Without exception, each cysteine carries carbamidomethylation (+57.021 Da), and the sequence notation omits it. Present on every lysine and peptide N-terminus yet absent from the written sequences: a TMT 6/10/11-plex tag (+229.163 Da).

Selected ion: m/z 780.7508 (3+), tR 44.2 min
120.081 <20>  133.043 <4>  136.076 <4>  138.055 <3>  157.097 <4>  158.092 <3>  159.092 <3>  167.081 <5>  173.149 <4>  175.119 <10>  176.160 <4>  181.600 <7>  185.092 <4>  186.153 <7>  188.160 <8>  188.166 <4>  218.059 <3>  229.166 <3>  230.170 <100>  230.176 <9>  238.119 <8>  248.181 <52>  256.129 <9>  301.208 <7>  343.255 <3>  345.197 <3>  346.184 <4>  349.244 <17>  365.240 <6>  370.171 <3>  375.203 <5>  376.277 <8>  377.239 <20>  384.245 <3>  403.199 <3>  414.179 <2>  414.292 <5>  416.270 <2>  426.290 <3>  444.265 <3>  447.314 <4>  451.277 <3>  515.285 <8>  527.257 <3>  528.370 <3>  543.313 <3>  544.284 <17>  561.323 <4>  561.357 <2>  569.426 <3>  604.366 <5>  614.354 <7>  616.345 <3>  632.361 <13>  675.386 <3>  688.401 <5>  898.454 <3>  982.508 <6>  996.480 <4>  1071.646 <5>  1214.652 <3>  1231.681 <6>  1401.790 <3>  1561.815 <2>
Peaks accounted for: 120.081 = immonium F, 133.043 = immonium C(cam), 158.092 = y1-NH3, 175.119 = y1, 230.170 = intact tag, 238.119 = PSA-H2O internal, 256.129 = PSA internal, 346.184 = y3, 349.244 = a1, 370.171 = PTGN internal, 377.239 = b1, 403.199 = PSAF internal, 451.277 = y6²⁺, 527.257 = y5-NH3, 528.370 = GLK internal, 543.313 = b3-H2O, 544.284 = y5, 561.323 = b3, 604.366 = a4, 614.354 = b4-H2O, 616.345 = y9²⁺, 632.361 = b4, 688.401 = CGLK internal, 982.508 = y16²⁺, 996.480 = b7, 1071.646 = y8, 1214.652 = y9-NH3, 1231.681 = y9, 1401.790 = y11, 1561.815 = y12
Candidate: FPSAFCGICGLKPTGNR
Posterior probability: 0.99
Molecular formula: C98[13C]8H168N26[15N]2O27S2
Precursor error: +0.9 ppm
Intensity explained: 60%
Cleavages seen: 12 of 16
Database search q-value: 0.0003
Organism: Rattus norvegicus
Stretches of unproven order: P2-S3, G10-L11, P13-T14, G15-N16

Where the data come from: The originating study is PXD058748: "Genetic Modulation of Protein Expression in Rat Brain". This sample is of Rattus norvegicus origin. Experimental condition: material: whole brain. Proteolysis: trypsin. MS instrument: Orbitrap Fusion | fragmentation: HCD.